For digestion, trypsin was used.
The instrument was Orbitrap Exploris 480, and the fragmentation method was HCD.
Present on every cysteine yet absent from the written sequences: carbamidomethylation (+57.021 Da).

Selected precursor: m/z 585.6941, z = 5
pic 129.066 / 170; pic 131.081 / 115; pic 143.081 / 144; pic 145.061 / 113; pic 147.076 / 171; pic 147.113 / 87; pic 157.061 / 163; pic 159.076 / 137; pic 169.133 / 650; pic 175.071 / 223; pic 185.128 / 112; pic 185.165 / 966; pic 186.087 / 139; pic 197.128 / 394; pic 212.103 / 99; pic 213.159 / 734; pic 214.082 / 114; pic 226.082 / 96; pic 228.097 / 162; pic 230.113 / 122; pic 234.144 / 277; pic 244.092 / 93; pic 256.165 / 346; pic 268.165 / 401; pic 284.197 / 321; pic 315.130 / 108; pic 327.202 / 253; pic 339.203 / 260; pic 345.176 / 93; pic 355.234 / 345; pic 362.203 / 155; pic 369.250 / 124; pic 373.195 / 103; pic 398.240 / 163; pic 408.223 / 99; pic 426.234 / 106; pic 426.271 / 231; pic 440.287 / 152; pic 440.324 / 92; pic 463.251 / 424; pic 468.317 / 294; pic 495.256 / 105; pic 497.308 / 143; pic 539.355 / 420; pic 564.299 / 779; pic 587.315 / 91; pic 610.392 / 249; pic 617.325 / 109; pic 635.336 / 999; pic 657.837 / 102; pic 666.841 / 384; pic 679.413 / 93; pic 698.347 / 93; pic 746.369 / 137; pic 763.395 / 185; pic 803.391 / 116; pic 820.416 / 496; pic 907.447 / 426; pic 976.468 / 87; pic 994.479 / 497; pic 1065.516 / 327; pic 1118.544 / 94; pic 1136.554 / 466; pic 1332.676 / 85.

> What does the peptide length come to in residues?
33 residues in total.

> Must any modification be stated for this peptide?
No modifications to list.

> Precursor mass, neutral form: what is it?
With 1.00728 as the proton mass, (m/z − 1.00728) × 5 = 2923.434 Da.

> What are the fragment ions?
147.113  y1
234.144  y2
362.203  y3
463.251  y4
564.299  y5
635.336  y6
763.395  y7
820.416  y8
907.447  y9
994.479  y10
1065.516  y11
1136.554  y12
1332.676  y14
666.841  y14++
213.159  b2
284.197  b3
355.234  b4
468.317  b5
539.355  b6
610.392  b7
345.176  y3-NH3
617.325  y6-H2O
746.369  y7-NH3
373.195  y7-H2O++
803.391  y8-NH3
976.468  y10-H2O
1118.544  y12-H2O
657.837  y14-H2O++
679.413  b8-H2O
185.165  a2
440.324  a5
131.081  internal-AS-CO
143.081  internal-AA
145.061  internal-SG
147.076  internal-SS-CO
157.061  internal-SS-H2O
159.076  internal-AS
169.133  internal-PV-CO
175.071  internal-SS
185.128  internal-LA
186.087  internal-GQ
197.128  internal-PV
212.103  internal-TQ-H2O
230.113  internal-TQ
256.165  internal-LAA
268.165  internal-APV
327.202  internal-AALA
339.203  internal-APVA
369.250  internal-LAAL
426.234  internal-PVAAS

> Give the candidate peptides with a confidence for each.
VLAALAASSGSSSASSSSAPVAASSGQATTQSK 0.99

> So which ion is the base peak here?
m/z 635.336 represents y6, namely the last 6 residues (ATTQSK), charge 1+.

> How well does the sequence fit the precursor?
Error -1.0 ppm vs. calculated m/z 585.6947.

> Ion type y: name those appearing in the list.
y1, y2, y3, y4, y5, y6, y7, y8, y9, y10, y11, y12 and y14.

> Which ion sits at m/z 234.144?
You are looking at y2 at m/z 234.144, which corresponds to the last 2 residues (SK), charge 1+.